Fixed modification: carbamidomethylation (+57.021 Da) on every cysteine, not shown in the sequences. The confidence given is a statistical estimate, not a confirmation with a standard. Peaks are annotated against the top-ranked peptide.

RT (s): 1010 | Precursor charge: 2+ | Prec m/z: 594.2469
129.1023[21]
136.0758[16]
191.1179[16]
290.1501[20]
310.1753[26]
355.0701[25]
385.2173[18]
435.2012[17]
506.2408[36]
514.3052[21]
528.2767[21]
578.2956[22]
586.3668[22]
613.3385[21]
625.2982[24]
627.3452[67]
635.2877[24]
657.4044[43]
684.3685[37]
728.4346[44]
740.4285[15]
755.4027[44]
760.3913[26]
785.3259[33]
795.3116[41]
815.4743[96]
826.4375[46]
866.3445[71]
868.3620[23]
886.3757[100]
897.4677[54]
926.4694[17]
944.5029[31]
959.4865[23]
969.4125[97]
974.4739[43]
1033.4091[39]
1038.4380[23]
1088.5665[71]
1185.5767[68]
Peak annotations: 310.1753: y_2; 625.2982: y_4; 785.3259: y_5; 886.3757: y_6; 1033.4091: y_7; 129.1023: y_1-H2O; 868.3620: y_6-H2O; 969.4125: y_7-CH4SO; 136.0758: imm. Y
Call: GPM[Oxidation]TCWEYK (prob. 0.99)
Molecular formula: C52H74N12O16S2; Calculated monoisotopic mass: 1186.4787 Da; Error: +0.4 ppm; Matched intensity: 25%; Bond coverage: 5 of 8; Source protein: 5-methyltetrahydropteroyltriglutamate--homocysteine S-methyltransferase (CHLRE_03g180750v5, A8JH37); Taxon: Chlamydomonas reinhardtii; Precursor neutral mass: 1186.479 Da; Stretches of unproven order: G1-P2, W6-E7, Y8-K9
Likely interfering peptide: NKGVEVLTAACEACQK/3 at m/z 593.29, with 435.2012: y_3; 506.2408: y_4; 528.2767: b_5; 627.3452: b_6; 740.4285: b_7; 795.3116: y_6; 866.3445: y_7; 1038.4380: y_9

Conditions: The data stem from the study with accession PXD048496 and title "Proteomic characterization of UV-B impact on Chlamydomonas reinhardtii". The sample is from Chlamydomonas reinhardtii. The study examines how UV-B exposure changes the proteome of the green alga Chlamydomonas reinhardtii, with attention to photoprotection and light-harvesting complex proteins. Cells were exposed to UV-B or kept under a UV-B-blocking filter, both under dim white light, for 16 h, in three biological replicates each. Sample details: material: cells, membrane-enriched pellet; treatment: control (UV-B blocked); time: 16 h; medium: High Salt Medium. Peptides were generated by digestion with trypsin. These spectra were measured on Q Exactive HF.